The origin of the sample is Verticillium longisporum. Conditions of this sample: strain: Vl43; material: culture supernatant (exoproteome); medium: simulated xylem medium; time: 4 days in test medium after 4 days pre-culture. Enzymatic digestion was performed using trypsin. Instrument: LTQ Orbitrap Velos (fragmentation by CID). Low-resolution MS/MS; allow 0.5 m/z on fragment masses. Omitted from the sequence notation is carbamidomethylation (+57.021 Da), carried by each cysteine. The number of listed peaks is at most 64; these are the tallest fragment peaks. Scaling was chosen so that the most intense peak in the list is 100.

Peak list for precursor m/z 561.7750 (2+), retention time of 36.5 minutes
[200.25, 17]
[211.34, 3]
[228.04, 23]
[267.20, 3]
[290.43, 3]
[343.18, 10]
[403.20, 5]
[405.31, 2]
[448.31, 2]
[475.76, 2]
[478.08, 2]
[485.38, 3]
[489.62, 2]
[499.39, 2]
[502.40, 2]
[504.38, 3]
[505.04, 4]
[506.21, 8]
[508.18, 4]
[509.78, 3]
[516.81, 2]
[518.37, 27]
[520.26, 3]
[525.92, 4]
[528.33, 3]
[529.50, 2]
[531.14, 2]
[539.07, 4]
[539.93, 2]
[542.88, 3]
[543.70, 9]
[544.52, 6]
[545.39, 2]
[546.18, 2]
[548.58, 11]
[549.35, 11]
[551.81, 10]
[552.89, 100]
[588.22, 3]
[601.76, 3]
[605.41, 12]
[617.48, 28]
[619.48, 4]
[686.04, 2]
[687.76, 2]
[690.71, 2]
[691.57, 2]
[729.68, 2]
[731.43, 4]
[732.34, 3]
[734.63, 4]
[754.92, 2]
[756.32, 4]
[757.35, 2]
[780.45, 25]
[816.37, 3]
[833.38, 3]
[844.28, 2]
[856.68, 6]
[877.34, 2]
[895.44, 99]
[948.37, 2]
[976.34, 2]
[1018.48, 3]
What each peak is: 552.89 = precursor-H2O^2, 895.44 = y(7), 617.48 = y(5), 518.37 = y(4), 780.45 = y(6), 228.04 = b(2), 200.25 = a(2), 605.41 = b(5), 343.18 = b(3), 506.21 = b(4), 403.20 = y(3), 588.22 = b(5)-NH3, 833.38 = b(7), 816.37 = b(7)-NH3, 877.34 = y(7)-H2O, 448.31 = y(7)^2, 948.37 = b(8)
Hits:
1) NLDYVDLDR | almost certain
Modified residues: none; Monoisotopic mass: 1121.5353 Da; Bond coverage: 7 of 8; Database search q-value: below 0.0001; Precursor neutral mass: 1121.535 Da; Stretches of unproven order: N1-L2